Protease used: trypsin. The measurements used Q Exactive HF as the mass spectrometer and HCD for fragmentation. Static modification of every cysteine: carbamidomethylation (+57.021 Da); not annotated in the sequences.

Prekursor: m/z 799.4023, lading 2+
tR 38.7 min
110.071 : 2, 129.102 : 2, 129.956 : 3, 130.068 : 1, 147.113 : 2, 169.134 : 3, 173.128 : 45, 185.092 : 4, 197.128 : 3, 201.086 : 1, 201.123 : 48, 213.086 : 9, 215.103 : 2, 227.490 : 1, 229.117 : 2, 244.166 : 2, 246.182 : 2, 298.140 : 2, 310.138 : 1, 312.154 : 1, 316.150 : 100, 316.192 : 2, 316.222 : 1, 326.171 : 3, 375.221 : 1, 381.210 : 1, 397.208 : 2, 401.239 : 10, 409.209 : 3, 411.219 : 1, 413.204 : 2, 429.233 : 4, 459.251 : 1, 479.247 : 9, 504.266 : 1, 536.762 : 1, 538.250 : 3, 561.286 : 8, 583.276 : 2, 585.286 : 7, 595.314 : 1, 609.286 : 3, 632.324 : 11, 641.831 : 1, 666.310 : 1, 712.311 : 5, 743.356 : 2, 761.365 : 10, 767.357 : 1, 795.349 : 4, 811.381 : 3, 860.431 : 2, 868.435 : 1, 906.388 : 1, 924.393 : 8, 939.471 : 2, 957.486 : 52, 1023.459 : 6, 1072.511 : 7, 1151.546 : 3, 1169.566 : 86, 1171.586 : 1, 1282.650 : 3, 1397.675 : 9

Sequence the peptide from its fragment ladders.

The precursor sits at m/z 799.4023 with charge 2+, so the neutral mass is 1596.790 Da.

y series, reading in from the C-terminus, initial value water plus a proton (19.018):
y1 147.113: +128.095 = K
y2 246.182: +99.069 = V
y3 375.221: +129.039 = E
y4 504.266: +129.045 = E
y5 561.286: +57.020 = G
y6 632.324: +71.038 = A
y7 761.365: +129.041 = E
y8 860.431: +99.066 = V
y9 957.486: +97.055 = P
y10 1072.511: +115.025 = D
y11 1169.566: +97.055 = P
y12 1282.650: +113.084 = L/I
y13 1397.675: +115.025 = D
From the final y ion to the full peptide (MH+): 200.12 = a gap that may be L/I + S, or T + V (this step gives no order)

b series, read from the N-terminus, beginning at a proton (1.007):
b2 201.123: +200.116 = a gap that may be L/I + S, or T + V (this step gives no order)
b3 316.150: +115.027 = D
b4 429.233: +113.083 = L/I

Sequence with mass gaps: {200.116}DLPDPVEAGEEVK. Any L could be I.

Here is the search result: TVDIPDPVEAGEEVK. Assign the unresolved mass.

TV weighs 200.116, for the gap of 200.116.
Peptide mass: 1596.788 Da (calculated).

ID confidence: near certain
Peak assignments: 147.113 -> y1; 246.182 -> y2; 375.221 -> y3; 504.266 -> y4; 561.286 -> y5; 632.324 -> y6; 761.365 -> y7; 860.431 -> y8; 957.486 -> y9; 479.247 -> y9^2; 1072.511 -> y10; 536.762 -> y10^2; 1169.566 -> y11; 585.286 -> y11^2; 1282.650 -> y12; 641.831 -> y12^2; 1397.675 -> y13; 201.123 -> b2; 316.150 -> b3; 429.233 -> b4; 129.102 -> y1-H2O; 743.356 -> y7-H2O; 939.471 -> y9-H2O; 1151.546 -> y11-H2O; 298.140 -> b3-H2O; 411.219 -> b4-H2O; 173.128 -> a2; 401.239 -> a4; 169.134 -> int. PV-CO; 185.092 -> int. PD-CO; 197.128 -> int. PV; 201.086 -> int. EA; 213.086 -> int. PD; 215.103 -> int. VD; 229.117 -> int. DI; 310.138 -> int. PDP; 312.154 -> int. DPV; 326.171 -> int. DIP; 397.208 -> int. PVEA; 409.209 -> int. PDPV; 538.250 -> int. PDPVE; 609.286 -> int. PDPVEA